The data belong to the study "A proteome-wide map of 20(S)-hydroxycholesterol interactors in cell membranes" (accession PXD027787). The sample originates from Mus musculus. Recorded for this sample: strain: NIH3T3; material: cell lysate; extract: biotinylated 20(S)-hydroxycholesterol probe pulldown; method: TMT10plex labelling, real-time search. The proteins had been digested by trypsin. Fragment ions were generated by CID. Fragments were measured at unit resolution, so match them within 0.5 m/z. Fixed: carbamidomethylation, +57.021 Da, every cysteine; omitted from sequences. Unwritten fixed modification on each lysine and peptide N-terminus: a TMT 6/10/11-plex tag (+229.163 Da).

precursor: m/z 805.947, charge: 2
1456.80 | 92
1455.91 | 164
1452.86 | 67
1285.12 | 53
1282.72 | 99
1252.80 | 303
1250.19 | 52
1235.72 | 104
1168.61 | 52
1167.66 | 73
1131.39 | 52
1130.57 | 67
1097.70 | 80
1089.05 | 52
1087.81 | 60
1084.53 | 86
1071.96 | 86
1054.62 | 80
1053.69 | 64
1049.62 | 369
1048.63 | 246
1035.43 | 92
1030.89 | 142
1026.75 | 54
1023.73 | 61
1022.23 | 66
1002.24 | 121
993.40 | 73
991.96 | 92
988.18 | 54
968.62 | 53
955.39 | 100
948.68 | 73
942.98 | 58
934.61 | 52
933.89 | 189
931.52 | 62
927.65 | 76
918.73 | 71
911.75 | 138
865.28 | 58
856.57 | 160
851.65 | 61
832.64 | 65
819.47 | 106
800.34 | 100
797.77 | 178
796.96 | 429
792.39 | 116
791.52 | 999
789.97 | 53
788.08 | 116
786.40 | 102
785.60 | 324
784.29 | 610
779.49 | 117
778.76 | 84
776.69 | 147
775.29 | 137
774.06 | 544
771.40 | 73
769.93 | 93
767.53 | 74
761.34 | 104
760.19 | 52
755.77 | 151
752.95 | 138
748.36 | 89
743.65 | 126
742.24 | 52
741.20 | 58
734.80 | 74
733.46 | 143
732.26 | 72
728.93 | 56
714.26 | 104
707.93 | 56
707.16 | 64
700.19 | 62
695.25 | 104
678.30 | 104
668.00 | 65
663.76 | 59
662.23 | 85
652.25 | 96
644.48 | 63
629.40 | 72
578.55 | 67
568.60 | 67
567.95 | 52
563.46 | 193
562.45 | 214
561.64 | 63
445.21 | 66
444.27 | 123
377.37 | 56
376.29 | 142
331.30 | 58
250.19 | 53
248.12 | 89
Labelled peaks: 376.29 [y1], 562.45 [y2], 1053.69 [y7], 444.27 [b2], 644.48 [b4], 832.64 [b6], 1048.63 [b8], 948.68 [y6-H2O]
Best match: VDLSTSTDWK via the M+1 peak
Match confidence: likely
Other possibilities: nothing close
Neutral mass: 1609.879 Da (M+1 peak)